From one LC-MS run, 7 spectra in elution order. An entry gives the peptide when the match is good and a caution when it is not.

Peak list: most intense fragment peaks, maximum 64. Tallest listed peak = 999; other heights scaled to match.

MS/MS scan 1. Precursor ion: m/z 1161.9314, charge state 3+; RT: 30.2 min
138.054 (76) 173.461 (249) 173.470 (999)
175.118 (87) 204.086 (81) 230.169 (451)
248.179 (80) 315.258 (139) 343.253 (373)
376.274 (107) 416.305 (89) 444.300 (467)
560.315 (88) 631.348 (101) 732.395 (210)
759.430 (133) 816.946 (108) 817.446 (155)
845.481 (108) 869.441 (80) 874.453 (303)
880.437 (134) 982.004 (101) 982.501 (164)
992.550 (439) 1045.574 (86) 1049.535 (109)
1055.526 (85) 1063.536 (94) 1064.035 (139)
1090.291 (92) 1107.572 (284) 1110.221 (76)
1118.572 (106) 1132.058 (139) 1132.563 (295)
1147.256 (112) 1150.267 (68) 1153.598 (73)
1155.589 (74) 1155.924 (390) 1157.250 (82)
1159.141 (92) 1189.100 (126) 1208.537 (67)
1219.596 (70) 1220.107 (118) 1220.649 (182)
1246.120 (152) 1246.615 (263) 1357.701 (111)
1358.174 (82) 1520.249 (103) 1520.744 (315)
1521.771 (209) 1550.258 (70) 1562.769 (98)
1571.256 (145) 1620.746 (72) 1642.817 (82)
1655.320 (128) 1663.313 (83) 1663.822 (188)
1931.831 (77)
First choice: (+229.16)-LTPVEFEK(+229.16)DDDTNYHIDFITAASNLR via the M+1 peak
Confidence in the match: likely
Competing matches: (+229.16)-LTPVEFEK(+229.16)DDDTN(+0.98)YHIDFITAASNLR [long shot]
Deamidation and a 13C precursor both add about 1 Da.
Taxon: Chaetomium thermophilum
Annotated peaks for the leading candidate:
138.054 (76)(none) 173.461 (249)(none) 173.470 (999)(none)
175.118 (87)(y1+) 204.086 (81)(none) 230.169 (451)(whole tag)
248.179 (80)(none) 315.258 (139)(a1+) 343.253 (373)(b1+)
376.274 (107)(none) 416.305 (89)(a2+) 444.300 (467)(b2+)
560.315 (88)(y5+) 631.348 (101)(y6+) 732.395 (210)(y7+)
759.430 (133)(b9++) 816.946 (108)(b10++) 817.446 (155)(b10++ 13C)
845.481 (108)(y8+) 869.441 (80)(none) 874.453 (303)(b11++)
880.437 (134)(none) 982.004 (101)(b13++) 982.501 (164)(b13++ 13C)
992.550 (439)(y9+) 1045.574 (86)(b7+) 1049.535 (109)(none)
1055.526 (85)(none) 1063.536 (94)(b14++) 1064.035 (139)(b14++ 13C)
1090.291 (92)(none) 1107.572 (284)(y10+) 1110.221 (76)(none)
1118.572 (106)(none) 1132.058 (139)(b15++) 1132.563 (295)(b15++ 13C)
1147.256 (112)(none) 1150.267 (68)(none) 1153.598 (73)(none)
1155.589 (74)(precursor-H2O+++) 1155.924 (390)(precursor-NH3+++) 1157.250 (82)(none)
1159.141 (92)(none) 1189.100 (126)(none) 1208.537 (67)(none)
1219.596 (70)(y19++) 1220.107 (118)(y19++ 13C) 1220.649 (182)(y11+)
1246.120 (152)(b17++) 1246.615 (263)(b17++ 13C) 1357.701 (111)(y12+)
1358.174 (82)(none) 1520.249 (103)(y24++) 1520.744 (315)(y24++ 13C)
1521.771 (209)(none) 1550.258 (70)(none) 1562.769 (98)(none)
1571.256 (145)(none) 1620.746 (72)(none) 1642.817 (82)(none)
1655.320 (128)(none) 1663.313 (83)(none) 1663.822 (188)(none)
1931.831 (77)(none)

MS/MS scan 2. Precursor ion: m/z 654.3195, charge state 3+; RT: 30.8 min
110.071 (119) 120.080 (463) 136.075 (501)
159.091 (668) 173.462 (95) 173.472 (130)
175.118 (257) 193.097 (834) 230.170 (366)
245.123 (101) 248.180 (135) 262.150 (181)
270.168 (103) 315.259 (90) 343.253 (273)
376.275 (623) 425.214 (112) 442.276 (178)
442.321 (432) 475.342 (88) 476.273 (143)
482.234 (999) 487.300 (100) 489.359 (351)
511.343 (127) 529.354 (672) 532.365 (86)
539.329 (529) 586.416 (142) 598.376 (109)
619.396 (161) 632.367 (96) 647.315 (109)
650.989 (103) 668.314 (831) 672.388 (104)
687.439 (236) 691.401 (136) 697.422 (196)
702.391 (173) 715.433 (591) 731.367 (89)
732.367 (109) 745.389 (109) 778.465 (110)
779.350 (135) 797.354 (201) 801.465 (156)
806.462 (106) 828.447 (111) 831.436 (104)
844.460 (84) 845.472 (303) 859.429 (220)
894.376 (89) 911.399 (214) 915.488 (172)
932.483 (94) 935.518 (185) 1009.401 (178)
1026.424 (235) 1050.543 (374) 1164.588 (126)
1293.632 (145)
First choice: none found

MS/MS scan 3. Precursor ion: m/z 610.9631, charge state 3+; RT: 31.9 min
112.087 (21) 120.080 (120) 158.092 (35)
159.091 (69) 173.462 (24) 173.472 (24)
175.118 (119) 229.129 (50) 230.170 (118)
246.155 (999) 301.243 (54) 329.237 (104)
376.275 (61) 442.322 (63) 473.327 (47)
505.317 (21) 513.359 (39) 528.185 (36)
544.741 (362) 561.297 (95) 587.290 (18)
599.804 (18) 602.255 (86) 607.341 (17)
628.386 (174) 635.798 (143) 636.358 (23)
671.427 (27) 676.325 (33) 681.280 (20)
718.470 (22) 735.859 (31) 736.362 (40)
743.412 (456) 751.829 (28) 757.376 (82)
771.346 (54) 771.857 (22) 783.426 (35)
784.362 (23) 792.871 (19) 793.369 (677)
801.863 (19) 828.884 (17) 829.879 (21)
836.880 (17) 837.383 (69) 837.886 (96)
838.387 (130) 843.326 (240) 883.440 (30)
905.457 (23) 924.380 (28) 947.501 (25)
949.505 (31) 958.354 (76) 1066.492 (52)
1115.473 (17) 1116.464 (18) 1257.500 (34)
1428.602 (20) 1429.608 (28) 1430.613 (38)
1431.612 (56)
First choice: (+229.16)-VLADDFGWDVTDAR plus a sodium ion in place of a proton (+21.982 Da), site not determined
Confidence in the match: very likely
Taxon: Chaetomium thermophilum
Annotated peaks:
112.087 (21)(R-NH3 immonium) 120.080 (120)(F immonium) 158.092 (35)(y1-NH3+)
159.091 (69)(W immonium) 173.462 (24)(none) 173.472 (24)(none)
175.118 (119)(y1+) 229.129 (50)(y2-NH3+) 230.170 (118)(whole tag)
246.155 (999)(y2+) 301.243 (54)(a1+) 329.237 (104)(b1+)
376.275 (61)(none) 442.322 (63)(b2+) 473.327 (47)(none)
505.317 (21)(none) 513.359 (39)(b3+) 528.185 (36)(FGWD(+21.98) internal)
544.741 (362)(y9++) 561.297 (95)(y5+) 587.290 (18)(none)
599.804 (18)(none) 602.255 (86)(y10++) 607.341 (17)(none)
628.386 (174)(b4+) 635.798 (143)(none) 636.358 (23)(none)
671.427 (27)(none) 676.325 (33)(none) 681.280 (20)(y6-NH3+)
718.470 (22)(none) 735.859 (31)(none) 736.362 (40)(none)
743.412 (456)(b5+) 751.829 (28)(y13++) 757.376 (82)(none)
771.346 (54)(none) 771.857 (22)(none) 783.426 (35)(none)
784.362 (23)(none) 792.871 (19)(none) 793.369 (677)(none)
801.863 (19)(none) 828.884 (17)(none) 829.879 (21)(none)
836.880 (17)(none) 837.383 (69)(none) 837.886 (96)(none)
838.387 (130)(none) 843.326 (240)(none) 883.440 (30)(none)
905.457 (23)(none) 924.380 (28)(y8-NH3+) 947.501 (25)(b7+)
949.505 (31)(none) 958.354 (76)(none) 1066.492 (52)(none)
1115.473 (17)(none) 1116.464 (18)(none) 1257.500 (34)(none)
1428.602 (20)(none) 1429.608 (28)(none) 1430.613 (38)(none)
1431.612 (56)(none)

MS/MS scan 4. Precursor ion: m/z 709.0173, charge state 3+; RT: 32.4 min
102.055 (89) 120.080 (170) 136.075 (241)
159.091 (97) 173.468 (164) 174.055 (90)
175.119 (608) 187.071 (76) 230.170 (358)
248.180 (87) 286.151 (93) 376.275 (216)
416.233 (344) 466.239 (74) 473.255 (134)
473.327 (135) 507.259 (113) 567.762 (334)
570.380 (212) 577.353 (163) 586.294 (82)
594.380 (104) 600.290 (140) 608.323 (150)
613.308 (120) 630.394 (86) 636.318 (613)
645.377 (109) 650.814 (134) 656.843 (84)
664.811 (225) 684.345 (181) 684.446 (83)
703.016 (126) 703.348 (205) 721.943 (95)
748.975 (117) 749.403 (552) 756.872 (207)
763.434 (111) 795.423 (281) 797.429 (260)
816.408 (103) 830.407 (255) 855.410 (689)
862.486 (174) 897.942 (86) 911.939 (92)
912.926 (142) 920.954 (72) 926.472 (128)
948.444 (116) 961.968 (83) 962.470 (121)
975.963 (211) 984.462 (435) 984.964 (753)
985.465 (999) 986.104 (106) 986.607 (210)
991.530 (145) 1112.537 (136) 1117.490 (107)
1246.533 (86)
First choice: (+229.16)-ADGYILEGEELAFYQR and a sodium ion in place of a proton (+21.982 Da), position not fixed by the fragments
Confidence in the match: very likely
Taxon: Chaetomium thermophilum
Annotated peaks:
102.055 (89)(E immonium) 120.080 (170)(F immonium) 136.075 (241)(Y immonium)
159.091 (97)(none) 173.468 (164)(none) 174.055 (90)(none)
175.119 (608)(y1+) 187.071 (76)(EG internal) 230.170 (358)(whole tag)
248.180 (87)(none) 286.151 (93)(y2-NH3+) 376.275 (216)(none)
416.233 (344)(b2+) 466.239 (74)(y3+) 473.255 (134)(b3+)
473.327 (135)(none) 507.259 (113)(none) 567.762 (334)(y9++)
570.380 (212)(none) 577.353 (163)(none) 586.294 (82)(none)
594.380 (104)(none) 600.290 (140)(none) 608.323 (150)(a4+)
613.308 (120)(y4+) 630.394 (86)(none) 636.318 (613)(b4+)
645.377 (109)(none) 650.814 (134)(none) 656.843 (84)(none)
664.811 (225)(none) 684.345 (181)(y5+) 684.446 (83)(none)
703.016 (126)(precursor-H2O+++) 703.348 (205)(precursor-NH3+++) 721.943 (95)(none)
748.975 (117)(none) 749.403 (552)(b5+) 756.872 (207)(none)
763.434 (111)(none) 795.423 (281)(none) 797.429 (260)(y6+)
816.408 (103)(none) 830.407 (255)(none) 855.410 (689)(y14++)
862.486 (174)(b6+) 897.942 (86)(none) 911.939 (92)(none)
912.926 (142)(y15++) 920.954 (72)(none) 926.472 (128)(none)
948.444 (116)(none) 961.968 (83)(none) 962.470 (121)(none)
975.963 (211)(none) 984.462 (435)(none) 984.964 (753)(none)
985.465 (999)(none) 986.104 (106)(none) 986.607 (210)(none)
991.530 (145)(b7+) 1112.537 (136)(none) 1117.490 (107)(y9-NH3+)
1246.533 (86)(y10-NH3+)

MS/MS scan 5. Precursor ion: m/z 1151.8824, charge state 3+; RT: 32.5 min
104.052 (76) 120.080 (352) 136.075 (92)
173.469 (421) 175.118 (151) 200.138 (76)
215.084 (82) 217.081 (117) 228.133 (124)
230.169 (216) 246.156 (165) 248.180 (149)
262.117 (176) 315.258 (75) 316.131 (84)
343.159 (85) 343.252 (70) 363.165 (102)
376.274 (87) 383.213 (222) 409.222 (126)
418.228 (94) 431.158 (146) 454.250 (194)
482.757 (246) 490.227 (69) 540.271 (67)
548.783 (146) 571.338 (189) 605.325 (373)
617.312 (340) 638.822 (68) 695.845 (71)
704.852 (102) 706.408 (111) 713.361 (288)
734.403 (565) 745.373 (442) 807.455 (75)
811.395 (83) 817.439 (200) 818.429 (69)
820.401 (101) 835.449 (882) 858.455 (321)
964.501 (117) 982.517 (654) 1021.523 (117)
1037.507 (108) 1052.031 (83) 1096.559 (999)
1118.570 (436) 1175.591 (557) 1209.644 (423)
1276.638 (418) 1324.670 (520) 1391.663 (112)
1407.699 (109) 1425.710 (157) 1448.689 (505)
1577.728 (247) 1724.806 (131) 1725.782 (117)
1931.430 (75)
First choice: (+229.16)-INNYTFNIDTMTAFEGDTGPYLQYAHAR via the M+1 peak
Confidence in the match: near certain
Modifications: a TMT 6/10/11-plex tag on the N-terminus; Taxon: Chaetomium thermophilum
Annotated peaks:
104.052 (76)(M immonium) 120.080 (352)(F immonium) 136.075 (92)(Y immonium)
173.469 (421)(none) 175.118 (151)(y1+) 200.138 (76)(NI-CO internal)
215.084 (82)(none) 217.081 (117)(DT internal) 228.133 (124)(NI internal)
230.169 (216)(whole tag) 246.156 (165)(y2+) 248.180 (149)(none)
262.117 (176)(FN internal) 315.258 (75)(a1+) 316.131 (84)(none)
343.159 (85)(NID internal) 343.252 (70)(b1+) 363.165 (102)(TFN internal)
376.274 (87)(none) 383.213 (222)(y3+) 409.222 (126)(none)
418.228 (94)(none) 431.158 (146)(none) 454.250 (194)(y4+)
482.757 (246)(none) 490.227 (69)(FNID internal) 540.271 (67)(none)
548.783 (146)(none) 571.338 (189)(b3+) 605.325 (373)(none)
617.312 (340)(y5+) 638.822 (68)(y11++) 695.845 (71)(none)
704.852 (102)(none) 706.408 (111)(a4+) 713.361 (288)(none)
734.403 (565)(b4+) 745.373 (442)(y6+) 807.455 (75)(a5+)
811.395 (83)(none) 817.439 (200)(b5-H2O+) 818.429 (69)(b5-NH3+)
820.401 (101)(none) 835.449 (882)(b5+) 858.455 (321)(y7+)
964.501 (117)(b6-H2O+) 982.517 (654)(b6+) 1021.523 (117)(y8+)
1037.507 (108)(none) 1052.031 (83)(none) 1096.559 (999)(b7+)
1118.570 (436)(y9+) 1175.591 (557)(y10+) 1209.644 (423)(b8+)
1276.638 (418)(y11+) 1324.670 (520)(b9+) 1391.663 (112)(y12+)
1407.699 (109)(b10-H2O+) 1425.710 (157)(b10+) 1448.689 (505)(y13+)
1577.728 (247)(y14+) 1724.806 (131)(y15+) 1725.782 (117)(none)
1931.430 (75)(none)

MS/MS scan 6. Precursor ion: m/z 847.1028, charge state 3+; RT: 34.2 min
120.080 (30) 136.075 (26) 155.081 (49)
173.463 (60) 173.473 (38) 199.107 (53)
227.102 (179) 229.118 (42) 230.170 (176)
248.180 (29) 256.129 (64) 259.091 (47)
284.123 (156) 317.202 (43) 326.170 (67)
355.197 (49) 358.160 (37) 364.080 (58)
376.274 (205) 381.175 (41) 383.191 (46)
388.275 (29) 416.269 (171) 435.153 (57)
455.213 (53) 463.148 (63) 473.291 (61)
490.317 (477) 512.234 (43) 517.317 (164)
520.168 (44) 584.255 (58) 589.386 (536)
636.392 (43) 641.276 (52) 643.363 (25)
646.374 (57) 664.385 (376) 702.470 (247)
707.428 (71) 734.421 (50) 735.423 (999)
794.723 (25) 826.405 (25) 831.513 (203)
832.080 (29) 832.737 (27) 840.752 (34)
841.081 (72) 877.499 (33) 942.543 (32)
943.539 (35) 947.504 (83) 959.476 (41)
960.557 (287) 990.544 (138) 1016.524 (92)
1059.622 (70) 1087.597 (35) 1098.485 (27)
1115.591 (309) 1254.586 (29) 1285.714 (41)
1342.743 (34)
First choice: (+229.16)-SVTFAPDC(+47.98)VGPEVEEIVNK(+229.16)
Confidence in the match: very likely
Modifications: a TMT 6/10/11-plex tag on the N-terminus, trioxidation on C8 and a TMT 6/10/11-plex tag on K19; Taxon: Chaetomium thermophilum
Annotated peaks:
120.080 (30)(F immonium) 136.075 (26)(none) 155.081 (49)(GP internal)
173.463 (60)(none) 173.473 (38)(none) 199.107 (53)(PE-CO internal)
227.102 (179)(PE internal) 229.118 (42)(EV internal) 230.170 (176)(whole tag)
248.180 (29)(none) 256.129 (64)(none) 259.091 (47)(EE internal)
284.123 (156)(APD internal) 317.202 (43)(b1+) 326.170 (67)(PEV internal)
355.197 (49)(none) 358.160 (37)(EVE internal) 364.080 (58)(PDC(+47.98) internal)
376.274 (205)(y1+) 381.175 (41)(none) 383.191 (46)(VGPE internal)
388.275 (29)(a2+) 416.269 (171)(b2+) 435.153 (57)(none)
455.213 (53)(PEVE internal) 463.148 (63)(PDC(+47.98)V internal) 473.291 (61)(y2-NH3+)
490.317 (477)(y2+) 512.234 (43)(none) 517.317 (164)(b3+)
520.168 (44)(PDC(+47.98)VG internal) 584.255 (58)(PEVEE internal) 589.386 (536)(y3+)
636.392 (43)(a4+) 641.276 (52)(none) 643.363 (25)(y9++)
646.374 (57)(b4-H2O+) 664.385 (376)(b4+) 702.470 (247)(y4+)
707.428 (71)(a5+) 734.421 (50)(none) 735.423 (999)(b5+)
794.723 (25)(none) 826.405 (25)(none) 831.513 (203)(y5+)
832.080 (29)(none) 832.737 (27)(none) 840.752 (34)(none)
841.081 (72)(none) 877.499 (33)(none) 942.543 (32)(y6-H2O+)
943.539 (35)(y6-H2O+ 13C) 947.504 (83)(b7+) 959.476 (41)(none)
960.557 (287)(y6+) 990.544 (138)(none) 1016.524 (92)(none)
1059.622 (70)(y7+) 1087.597 (35)(none) 1098.485 (27)(none)
1115.591 (309)(none) 1254.586 (29)(b10+) 1285.714 (41)(y9+)
1342.743 (34)(y10+)

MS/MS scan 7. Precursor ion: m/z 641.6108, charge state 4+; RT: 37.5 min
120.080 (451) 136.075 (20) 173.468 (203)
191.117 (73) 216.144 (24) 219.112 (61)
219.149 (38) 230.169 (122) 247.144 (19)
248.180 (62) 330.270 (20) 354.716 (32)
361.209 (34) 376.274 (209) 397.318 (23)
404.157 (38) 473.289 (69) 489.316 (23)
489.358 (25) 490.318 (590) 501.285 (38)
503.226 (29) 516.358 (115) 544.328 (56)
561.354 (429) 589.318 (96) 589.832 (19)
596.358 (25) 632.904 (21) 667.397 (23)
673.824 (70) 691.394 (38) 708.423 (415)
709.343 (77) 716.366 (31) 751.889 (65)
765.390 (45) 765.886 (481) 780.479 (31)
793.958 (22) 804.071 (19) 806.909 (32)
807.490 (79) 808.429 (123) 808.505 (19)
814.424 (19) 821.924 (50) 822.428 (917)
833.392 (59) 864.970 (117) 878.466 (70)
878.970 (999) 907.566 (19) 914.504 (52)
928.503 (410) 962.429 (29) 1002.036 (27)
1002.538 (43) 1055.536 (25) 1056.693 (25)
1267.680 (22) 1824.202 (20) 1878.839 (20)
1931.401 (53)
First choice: (+229.16)-MLN(+0.98)EDELRDALLLVFANK(+229.16)
Confidence in the match: very likely
Modifications: a TMT 6/10/11-plex tag on the N-terminus, deamidation on N3 and a TMT 6/10/11-plex tag on K18; Taxon: Chaetomium thermophilum
Annotated peaks:
120.080 (451)(F immonium) 136.075 (20)(none) 173.468 (203)(none)
191.117 (73)(FA-CO internal) 216.144 (24)(none) 219.112 (61)(FA internal)
219.149 (38)(VF-CO internal) 230.169 (122)(whole tag) 247.144 (19)(VF internal)
248.180 (62)(none) 330.270 (20)(none) 354.716 (32)(y4++)
361.209 (34)(b1+) 376.274 (209)(y1+) 397.318 (23)(none)
404.157 (38)(none) 473.289 (69)(y2-NH3+) 489.316 (23)(none)
489.358 (25)(none) 490.318 (590)(y2+) 501.285 (38)(none)
503.226 (29)(none) 516.358 (115)(none) 544.328 (56)(y3-NH3+)
561.354 (429)(y3+) 589.318 (96)(b3+) 589.832 (19)(none)
596.358 (25)(none) 632.904 (21)(none) 667.397 (23)(none)
673.824 (70)(b9++) 691.394 (38)(y4-NH3+) 708.423 (415)(y4+)
709.343 (77)(b10++) 716.366 (31)(none) 751.889 (65)(none)
765.390 (45)(none) 765.886 (481)(b11++) 780.479 (31)(none)
793.958 (22)(none) 804.071 (19)(none) 806.909 (32)(none)
807.490 (79)(y5+) 808.429 (123)(none) 808.505 (19)(none)
814.424 (19)(none) 821.924 (50)(none) 822.428 (917)(b12++)
833.392 (59)(b5+) 864.970 (117)(none) 878.466 (70)(none)
878.970 (999)(b13++) 907.566 (19)(none) 914.504 (52)(none)
928.503 (410)(b14++) 962.429 (29)(b6+) 1002.036 (27)(b15++)
1002.538 (43)(b15++ 13C) 1055.536 (25)(none) 1056.693 (25)(none)
1267.680 (22)(none) 1824.202 (20)(none) 1878.839 (20)(none)
1931.401 (53)(none)

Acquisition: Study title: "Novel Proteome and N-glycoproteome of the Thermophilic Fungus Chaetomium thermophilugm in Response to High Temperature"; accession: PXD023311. Sample species: Thermochaetoides thermophila. Sample conditions: strain: CGMCC 3.17990; material: mycelium; medium: CCM medium; time: 3 days growth; temperature: 30, 50 and 55 °C mixed in one TMT set; fraction: 8. Peptides were generated by digestion with trypsin. Mass spectrometer: Q Exactive Plus. Fragmentation method: HCD.